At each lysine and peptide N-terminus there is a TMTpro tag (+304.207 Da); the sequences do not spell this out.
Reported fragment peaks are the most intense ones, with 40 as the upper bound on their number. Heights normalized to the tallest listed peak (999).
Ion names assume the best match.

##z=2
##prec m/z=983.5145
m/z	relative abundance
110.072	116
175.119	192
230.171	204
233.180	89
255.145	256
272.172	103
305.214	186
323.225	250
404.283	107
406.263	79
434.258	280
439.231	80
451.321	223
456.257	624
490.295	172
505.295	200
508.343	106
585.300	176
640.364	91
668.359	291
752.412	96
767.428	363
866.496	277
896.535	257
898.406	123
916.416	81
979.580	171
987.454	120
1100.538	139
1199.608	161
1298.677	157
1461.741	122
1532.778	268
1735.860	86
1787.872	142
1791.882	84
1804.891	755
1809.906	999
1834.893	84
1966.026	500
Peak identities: 175.119 is y1 +R, 272.172 is y2 +P, 456.257 is y4 +PS, 585.300 is y5 +E, 916.416 is y7 +W[Oxidation]E, 987.454 is y8 +A, 1100.538 is y9 +L, 1199.608 is y10 +V, 1298.677 is y11 +V, 1461.741 is y12 +Y, 1532.778 is y13 +A, 434.258 is b1 +E, 505.295 is b2 +A, 668.359 is b3 +Y, 767.428 is b4 +V, 866.496 is b5 +V, 979.580 is b6 +L, 255.145 is y2-NH3, 439.231 is y4-NH3, 898.406 is y7-H2O, 406.263 is a1, 640.364 is a3, 1966.026 is precursor, 305.214 is intact tag
Match: EAYVVLAW[Oxidation]EEPSPR
Confidence: medium

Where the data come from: This sample is of Homo sapiens origin. The digesting enzyme was trypsin. Spectrometer: Q Exactive HF-X. Fragments with a clear isotope pattern were recalculated as singly charged ions.